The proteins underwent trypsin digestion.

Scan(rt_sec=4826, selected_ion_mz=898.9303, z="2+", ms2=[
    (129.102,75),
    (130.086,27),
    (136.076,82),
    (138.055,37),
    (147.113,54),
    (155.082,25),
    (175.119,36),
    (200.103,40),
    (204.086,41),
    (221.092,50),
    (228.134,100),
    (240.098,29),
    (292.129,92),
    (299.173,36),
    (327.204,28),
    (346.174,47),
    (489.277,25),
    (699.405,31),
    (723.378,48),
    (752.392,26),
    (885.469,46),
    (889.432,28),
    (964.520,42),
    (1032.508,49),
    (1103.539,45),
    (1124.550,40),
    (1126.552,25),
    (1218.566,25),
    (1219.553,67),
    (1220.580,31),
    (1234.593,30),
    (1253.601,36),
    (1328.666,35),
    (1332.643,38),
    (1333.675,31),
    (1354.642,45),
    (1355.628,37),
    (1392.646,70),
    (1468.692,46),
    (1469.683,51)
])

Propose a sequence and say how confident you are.
YGALGTMAM[Oxidation]GEGGPELVK (0.99)

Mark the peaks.
147.113: y1, 699.405: y7, 885.469: y9, 1032.508: y10, 1103.539: y11, 1234.593: y12, 1392.646: y14, 221.092: b2, 292.129: b3, 129.102: y1-H2O, 130.086: y1-NH3, 299.173: int GALG, 136.076: Y immonium